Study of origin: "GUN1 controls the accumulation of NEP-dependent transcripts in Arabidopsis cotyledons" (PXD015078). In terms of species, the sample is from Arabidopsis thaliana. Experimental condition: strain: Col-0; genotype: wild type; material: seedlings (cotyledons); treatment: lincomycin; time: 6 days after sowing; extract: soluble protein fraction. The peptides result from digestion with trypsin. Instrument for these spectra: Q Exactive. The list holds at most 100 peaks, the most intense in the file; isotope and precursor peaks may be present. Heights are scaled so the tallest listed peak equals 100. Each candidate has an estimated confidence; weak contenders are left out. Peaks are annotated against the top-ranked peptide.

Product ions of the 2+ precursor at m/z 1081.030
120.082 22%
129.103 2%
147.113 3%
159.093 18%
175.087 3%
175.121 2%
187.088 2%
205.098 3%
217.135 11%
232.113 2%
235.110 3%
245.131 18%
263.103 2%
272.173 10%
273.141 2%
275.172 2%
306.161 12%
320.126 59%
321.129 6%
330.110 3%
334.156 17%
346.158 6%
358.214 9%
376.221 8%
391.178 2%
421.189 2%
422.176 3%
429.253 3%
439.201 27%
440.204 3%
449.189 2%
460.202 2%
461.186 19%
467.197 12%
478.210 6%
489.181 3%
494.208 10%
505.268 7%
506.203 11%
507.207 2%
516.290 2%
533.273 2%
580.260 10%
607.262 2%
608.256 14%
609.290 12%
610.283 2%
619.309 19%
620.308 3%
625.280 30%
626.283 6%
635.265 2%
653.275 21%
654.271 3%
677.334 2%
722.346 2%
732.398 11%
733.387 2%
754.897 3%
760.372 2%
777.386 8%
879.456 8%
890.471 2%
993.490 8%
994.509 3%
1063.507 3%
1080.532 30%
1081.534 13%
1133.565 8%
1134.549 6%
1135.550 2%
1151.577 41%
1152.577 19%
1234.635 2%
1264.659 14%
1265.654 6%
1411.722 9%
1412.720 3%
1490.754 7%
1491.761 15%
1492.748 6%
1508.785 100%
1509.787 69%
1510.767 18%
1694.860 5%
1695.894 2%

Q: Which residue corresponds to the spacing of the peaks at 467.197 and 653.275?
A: The peaks are 186.078 apart, matching tryptophan (W) with residue mass 186.079.

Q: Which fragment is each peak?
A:
147.113  y1 +K
275.172  y2 +Q
376.221  y3 +T
505.268  y4 +E
619.309  y5 +N
732.398  y6 +L
879.456  y7 +F
993.490  y8 +N
1151.577  y10 +AS
1264.659  y11 +I
1411.722  y12 +F
1508.785  y13 +P
754.897  y13^2+
1694.860  y14 +W
205.098  b2 +FG
320.126  b3 +D
467.197  b4 +F
653.275  b5 +W
129.103  y1-H2O
358.214  y3-H2O
1133.565  y10-H2O
1134.549  y10-NH3
1490.754  y13-H2O
1491.761  y13-NH3
187.088  b2-H2O
449.189  b4-H2O
635.265  b5-H2O
1063.507  b9-H2O
439.201  a4
625.280  a5
217.135  int PF-CO
235.110  int DF-CO
245.131  int PF
263.103  int DF
306.161  int FW-CO
334.156  int FW
429.253  int PFIA
506.203  int GDFW
120.082  F immonium
159.093  W immonium
321.129  b3 isotope
440.204  a4 isotope
507.207  int GDFW isotope
620.308  y5 isotope
626.283  a5 isotope
1135.550  y10-NH3 isotope
1152.577  y10 isotope
1265.654  y11 isotope
1412.720  y12 isotope
1509.787  y13 isotope

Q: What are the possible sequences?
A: FGDFWPFIASNFLNETQK
Confidence in the match: near certain

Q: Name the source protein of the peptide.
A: 4-alpha-glucanotransferase DPE2 (DPE2, Q8RXD9), residues 622 to 639 (other genes whose proteins hold it: 3).

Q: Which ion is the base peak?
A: The signal at m/z 1508.785 corresponds to y13, namely the last 13 residues (PFIASNFLNETQK), charge 1+.

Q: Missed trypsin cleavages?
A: It has none.